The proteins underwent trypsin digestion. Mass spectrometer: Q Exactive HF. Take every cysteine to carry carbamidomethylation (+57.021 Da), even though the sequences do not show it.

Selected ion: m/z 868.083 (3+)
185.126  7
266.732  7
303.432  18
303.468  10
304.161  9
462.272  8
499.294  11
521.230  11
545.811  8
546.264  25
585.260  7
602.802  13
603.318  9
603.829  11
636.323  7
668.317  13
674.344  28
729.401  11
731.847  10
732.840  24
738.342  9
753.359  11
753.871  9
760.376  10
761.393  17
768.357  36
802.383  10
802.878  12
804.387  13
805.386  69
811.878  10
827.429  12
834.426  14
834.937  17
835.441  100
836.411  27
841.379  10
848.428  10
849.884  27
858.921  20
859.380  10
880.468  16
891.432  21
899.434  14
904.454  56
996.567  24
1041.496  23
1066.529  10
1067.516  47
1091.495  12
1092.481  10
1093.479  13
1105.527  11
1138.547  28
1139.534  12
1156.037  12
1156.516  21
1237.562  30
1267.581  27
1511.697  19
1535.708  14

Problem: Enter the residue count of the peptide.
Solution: Number of residues: 21.

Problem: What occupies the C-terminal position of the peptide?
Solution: It is arginine (R).

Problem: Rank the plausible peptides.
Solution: KYNDIREGDIMEAYVMQEIER 0.99

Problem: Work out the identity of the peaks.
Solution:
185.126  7 ?
266.732  7 ?
303.432  18 ?
303.468  10 ?
304.161  9 y2
462.272  8 ?
499.294  11 ?
521.230  11 b4
545.811  8 ?
546.264  25 b9++
585.260  7 ?
602.802  13 b10++
603.318  9 ?
603.829  11 ?
636.323  7 ?
668.317  13 b11++
674.344  28 y5
729.401  11 ?
731.847  10 ?
732.840  24 b12++
738.342  9 ?
753.359  11 ?
753.871  9 ?
760.376  10 ?
761.393  17 ?
768.357  36 b13++
802.383  10 ?
802.878  12 ?
804.387  13 ?
805.386  69 y6
811.878  10 ?
827.429  12 ?
834.426  14 ?
834.937  17 ?
835.441  100 ?
836.411  27 ?
841.379  10 b14-NH3++
848.428  10 ?
849.884  27 b14++
858.921  20 ?
859.380  10 ?
880.468  16 ?
891.432  21 ?
899.434  14 b15++
904.454  56 y7
996.567  24 ?
1041.496  23 y17++
1066.529  10 ?
1067.516  47 y8
1091.495  12 b9
1092.481  10 ?
1093.479  13 b18++
1105.527  11 ?
1138.547  28 y9
1139.534  12 ?
1156.037  12 y19++
1156.516  21 ?
1237.562  30 y20++
1267.581  27 y10
1511.697  19 y12
1535.708  14 b13

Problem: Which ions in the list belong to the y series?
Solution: y2, y5, y6, y7, y8, y9, y10, y12, y17, y19 and y20.

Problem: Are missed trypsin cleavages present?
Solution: 2, C-terminal to K1 and R6.